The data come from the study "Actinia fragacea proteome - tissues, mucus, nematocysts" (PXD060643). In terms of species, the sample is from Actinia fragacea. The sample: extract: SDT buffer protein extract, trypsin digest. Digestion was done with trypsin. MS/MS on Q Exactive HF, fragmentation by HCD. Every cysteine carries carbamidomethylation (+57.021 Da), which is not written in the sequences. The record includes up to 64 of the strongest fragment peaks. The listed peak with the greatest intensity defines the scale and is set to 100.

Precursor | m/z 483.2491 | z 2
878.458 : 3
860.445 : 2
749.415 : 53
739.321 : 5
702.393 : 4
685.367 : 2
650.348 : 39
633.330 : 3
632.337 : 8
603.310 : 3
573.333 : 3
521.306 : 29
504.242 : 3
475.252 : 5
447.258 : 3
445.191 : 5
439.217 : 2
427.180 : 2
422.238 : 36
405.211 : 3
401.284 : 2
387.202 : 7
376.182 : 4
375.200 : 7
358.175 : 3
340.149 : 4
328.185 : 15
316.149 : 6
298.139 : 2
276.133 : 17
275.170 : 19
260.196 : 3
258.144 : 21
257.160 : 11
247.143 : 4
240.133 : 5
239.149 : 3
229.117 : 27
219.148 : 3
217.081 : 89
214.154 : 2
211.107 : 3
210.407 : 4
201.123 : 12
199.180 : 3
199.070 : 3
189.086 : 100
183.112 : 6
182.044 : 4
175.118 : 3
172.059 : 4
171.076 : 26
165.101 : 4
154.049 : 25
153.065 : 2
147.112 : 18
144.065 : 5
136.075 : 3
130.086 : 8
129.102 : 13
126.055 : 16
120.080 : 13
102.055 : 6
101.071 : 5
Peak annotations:
m/z 101.071: immonium Q
m/z 102.055: immonium E
m/z 120.080: immonium F
m/z 129.102: y1-H2O
m/z 130.086: y1-NH3
m/z 147.112: y1
m/z 189.086: a2
m/z 199.070: b2-H2O
m/z 201.123: int(EV-CO)
m/z 211.107: int(EV-H2O)
m/z 217.081: b2
m/z 219.148: int(VF-CO)
m/z 229.117: int(EV)
m/z 247.143: int(VF)
m/z 257.160: y2-H2O
m/z 258.144: y2-NH3
m/z 275.170: y2
m/z 276.133: int(FQ)
m/z 298.139: b3-H2O
m/z 316.149: b3
m/z 328.185: int(VEV)
m/z 358.175: int(EVF-H2O)
m/z 375.200: int(VFQ)
m/z 376.182: int(EVF)
m/z 405.211: y3-NH3
m/z 422.238: y3
m/z 427.180: b4-H2O
m/z 445.191: b4
m/z 475.252: int(VEVF)
m/z 504.242: int(EVFQ)
m/z 521.306: y4
m/z 632.337: y5-H2O
m/z 650.348: y5
m/z 749.415: y6
m/z 860.445: y7-H2O
m/z 878.458: y7
Rank 1: SEVEVFQK (99%)
PTMs: none
Matched intensity: 80%
Bond coverage: 7 of 7
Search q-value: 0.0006
Source protein: Microtubule-associated protein futsch-like (LOC116298974, A0A6P8ICI1)
Measured neutral mass: 964.484 Da